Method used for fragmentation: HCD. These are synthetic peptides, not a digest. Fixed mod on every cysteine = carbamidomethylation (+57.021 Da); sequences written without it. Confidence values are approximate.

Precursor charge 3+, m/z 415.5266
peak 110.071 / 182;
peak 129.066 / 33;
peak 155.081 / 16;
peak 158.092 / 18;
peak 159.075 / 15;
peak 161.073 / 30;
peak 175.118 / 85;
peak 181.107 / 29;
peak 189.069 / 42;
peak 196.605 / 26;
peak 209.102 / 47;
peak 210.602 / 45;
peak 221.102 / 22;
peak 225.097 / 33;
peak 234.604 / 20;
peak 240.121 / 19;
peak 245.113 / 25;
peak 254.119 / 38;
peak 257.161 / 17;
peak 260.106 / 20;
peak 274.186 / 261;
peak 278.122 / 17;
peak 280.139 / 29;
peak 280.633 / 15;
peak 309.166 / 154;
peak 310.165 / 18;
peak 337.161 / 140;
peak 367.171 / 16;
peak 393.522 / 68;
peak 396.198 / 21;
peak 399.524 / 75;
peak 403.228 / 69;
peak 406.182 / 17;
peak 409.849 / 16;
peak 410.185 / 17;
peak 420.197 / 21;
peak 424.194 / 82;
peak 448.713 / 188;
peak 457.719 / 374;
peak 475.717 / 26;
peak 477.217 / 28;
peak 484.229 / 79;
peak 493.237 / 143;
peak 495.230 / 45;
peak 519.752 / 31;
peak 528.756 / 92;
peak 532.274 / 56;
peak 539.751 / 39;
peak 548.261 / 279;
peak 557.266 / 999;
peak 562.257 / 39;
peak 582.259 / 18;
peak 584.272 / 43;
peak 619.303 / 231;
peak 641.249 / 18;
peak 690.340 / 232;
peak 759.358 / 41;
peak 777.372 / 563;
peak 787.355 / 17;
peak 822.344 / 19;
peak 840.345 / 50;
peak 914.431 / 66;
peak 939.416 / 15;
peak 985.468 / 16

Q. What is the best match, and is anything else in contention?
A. MGAAHSASEEVR (high)

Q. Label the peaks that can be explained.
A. y1 = 175.118, y2 = 274.186, y3 = 403.228, y4 = 532.274, y5 = 619.303, y6 = 690.340, y7 = 777.372, y8 = 914.431, y8^2+ = 457.719, y9 = 985.468, y9^2+ = 493.237, y10^2+ = 528.756, y11^2+ = 557.266, b2 = 189.069, b3 = 260.106, b5^2+ = 234.604, b6^2+ = 278.122, y1-17 = 158.092, y2-17 = 257.161, y6-17^2+ = 337.161, y7-18 = 759.358, y8-18^2+ = 448.713, y9-18^2+ = 484.229, y10-18^2+ = 519.752, y11-18^2+ = 548.261, a2 = 161.073, prec-17^3+ = 409.849, GA internal = 129.066, SA internal = 159.075, AH-28 internal = 181.107, AH internal = 209.102, HS internal = 225.097, AAH internal = 280.139, AAHS internal = 367.171, imm H = 110.071, prec-17^3+ M+1 = 410.185